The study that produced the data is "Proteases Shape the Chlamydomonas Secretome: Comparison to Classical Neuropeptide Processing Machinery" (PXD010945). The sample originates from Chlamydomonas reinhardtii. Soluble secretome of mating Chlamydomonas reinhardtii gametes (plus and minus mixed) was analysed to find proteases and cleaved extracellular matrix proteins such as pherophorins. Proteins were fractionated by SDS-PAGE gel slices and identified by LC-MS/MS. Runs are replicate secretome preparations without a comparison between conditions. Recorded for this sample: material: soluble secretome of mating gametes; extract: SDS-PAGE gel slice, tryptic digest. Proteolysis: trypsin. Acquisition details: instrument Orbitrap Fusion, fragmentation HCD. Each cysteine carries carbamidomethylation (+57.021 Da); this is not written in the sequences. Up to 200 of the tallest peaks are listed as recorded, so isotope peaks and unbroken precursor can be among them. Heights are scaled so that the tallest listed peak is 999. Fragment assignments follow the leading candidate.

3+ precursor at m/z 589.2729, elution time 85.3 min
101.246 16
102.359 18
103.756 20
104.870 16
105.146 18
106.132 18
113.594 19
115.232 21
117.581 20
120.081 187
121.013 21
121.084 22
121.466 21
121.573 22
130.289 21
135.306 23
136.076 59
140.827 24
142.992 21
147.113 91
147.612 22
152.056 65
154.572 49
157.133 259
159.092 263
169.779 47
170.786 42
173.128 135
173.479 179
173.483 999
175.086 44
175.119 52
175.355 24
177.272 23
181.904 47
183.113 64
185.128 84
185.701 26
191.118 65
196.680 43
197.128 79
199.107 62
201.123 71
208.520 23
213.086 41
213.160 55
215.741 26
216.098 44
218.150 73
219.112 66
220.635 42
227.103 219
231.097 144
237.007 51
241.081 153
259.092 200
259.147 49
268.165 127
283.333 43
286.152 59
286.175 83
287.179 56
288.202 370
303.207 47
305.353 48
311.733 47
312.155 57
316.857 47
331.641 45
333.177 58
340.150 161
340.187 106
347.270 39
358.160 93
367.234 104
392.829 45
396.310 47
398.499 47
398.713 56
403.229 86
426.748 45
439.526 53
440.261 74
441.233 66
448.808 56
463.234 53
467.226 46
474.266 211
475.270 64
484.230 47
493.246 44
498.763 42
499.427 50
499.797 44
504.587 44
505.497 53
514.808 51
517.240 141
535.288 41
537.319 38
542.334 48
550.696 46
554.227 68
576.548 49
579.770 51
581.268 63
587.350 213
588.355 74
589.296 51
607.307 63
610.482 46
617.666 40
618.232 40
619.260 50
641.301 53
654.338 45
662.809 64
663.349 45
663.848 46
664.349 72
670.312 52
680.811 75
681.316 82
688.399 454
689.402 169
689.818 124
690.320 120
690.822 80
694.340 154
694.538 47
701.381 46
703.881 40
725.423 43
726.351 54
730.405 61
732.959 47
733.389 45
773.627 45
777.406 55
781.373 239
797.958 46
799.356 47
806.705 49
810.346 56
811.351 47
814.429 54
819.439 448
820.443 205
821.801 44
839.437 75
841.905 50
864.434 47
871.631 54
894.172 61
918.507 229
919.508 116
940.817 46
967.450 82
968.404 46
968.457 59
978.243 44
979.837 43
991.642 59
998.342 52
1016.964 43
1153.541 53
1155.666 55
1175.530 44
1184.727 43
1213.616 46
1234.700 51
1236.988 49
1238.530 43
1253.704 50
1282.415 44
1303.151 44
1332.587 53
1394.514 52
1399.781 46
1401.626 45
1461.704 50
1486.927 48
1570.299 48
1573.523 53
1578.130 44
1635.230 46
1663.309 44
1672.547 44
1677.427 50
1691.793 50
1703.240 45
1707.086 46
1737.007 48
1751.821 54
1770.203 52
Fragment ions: 120.08 -> F immonium | 121.08 -> F immonium isotope | 147.11 -> y1 | 159.09 -> W immonium | 197.13 -> y3^2 | 467.23 -> b5-NH3 | 484.23 -> y8^2 | 581.27 -> b6-H2O | 670.31 -> b7 | 694.34 -> y6 | 781.37 -> y7 | 799.36 -> b8 | 967.45 -> y8 | 968.40 -> b9-NH3 | 968.46 -> y8 isotope
Call: QGLANDAEWSGEDFVK [0.90]
Modifications: none; Elemental formula: C77H112N20O28; Theoretical neutral mass: 1764.7955 Da; Matched intensity: 10%; Protein: dihydropyrimidine dehydrogenase (NADP(+)) (CHLRE_13g578750v5, A0A2K3D064); Protein positions: 407-422; Residues whose order the peaks leave open: Q1-A7, G11-D13, F14-V15